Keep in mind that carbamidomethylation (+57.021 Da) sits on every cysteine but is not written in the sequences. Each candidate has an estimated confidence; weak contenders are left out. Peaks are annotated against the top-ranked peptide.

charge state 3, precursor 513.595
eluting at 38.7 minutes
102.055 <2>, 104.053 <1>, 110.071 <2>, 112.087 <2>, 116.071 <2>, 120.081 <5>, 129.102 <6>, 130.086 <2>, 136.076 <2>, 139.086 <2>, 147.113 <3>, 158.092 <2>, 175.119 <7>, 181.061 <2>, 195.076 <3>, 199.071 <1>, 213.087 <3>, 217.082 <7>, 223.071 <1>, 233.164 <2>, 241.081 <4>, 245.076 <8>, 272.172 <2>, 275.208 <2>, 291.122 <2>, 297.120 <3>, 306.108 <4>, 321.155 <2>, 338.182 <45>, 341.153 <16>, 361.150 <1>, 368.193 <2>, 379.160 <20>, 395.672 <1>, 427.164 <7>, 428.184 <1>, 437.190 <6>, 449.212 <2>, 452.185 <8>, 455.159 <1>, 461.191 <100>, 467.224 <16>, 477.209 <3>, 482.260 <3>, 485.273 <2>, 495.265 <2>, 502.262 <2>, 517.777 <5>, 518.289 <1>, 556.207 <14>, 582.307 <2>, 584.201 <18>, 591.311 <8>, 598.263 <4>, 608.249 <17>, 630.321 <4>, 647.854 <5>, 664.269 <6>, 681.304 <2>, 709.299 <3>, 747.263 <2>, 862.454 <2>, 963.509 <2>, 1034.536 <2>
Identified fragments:
m/z 147.113: y1
m/z 275.208: y2
m/z 518.289: y4
m/z 862.454: y7
m/z 963.509: y8
m/z 482.260: y8++
m/z 1034.536: y9
m/z 517.777: y9++
m/z 591.311: y10++
m/z 647.854: y11++
m/z 245.076: b2
m/z 129.102: y1-H2O
m/z 130.086: y1-NH3
m/z 582.307: y10-H2O++
m/z 217.082: a2
m/z 102.055: immonium E
m/z 120.081: immonium F
Peptide: DEIFATSKENEKK (prob. 90%)
PTMs: none; Theoretical neutral mass: 1537.7624 Da; Share of listed intensity explained: 15%; Backbone bonds with an ion: 8 of 12; Taxon: Mus musculus; Measured neutral mass: 1537.763 Da; Order not shown by the fragments: D1-E2, S7-E9, N10-E11

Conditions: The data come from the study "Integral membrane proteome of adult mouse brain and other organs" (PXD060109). Sample from Mus musculus. The sample: genotype: wild type; material: bladder; extract: integral membrane fraction (carbonate-extracted); time: adult. The enzyme used for digestion was trypsin.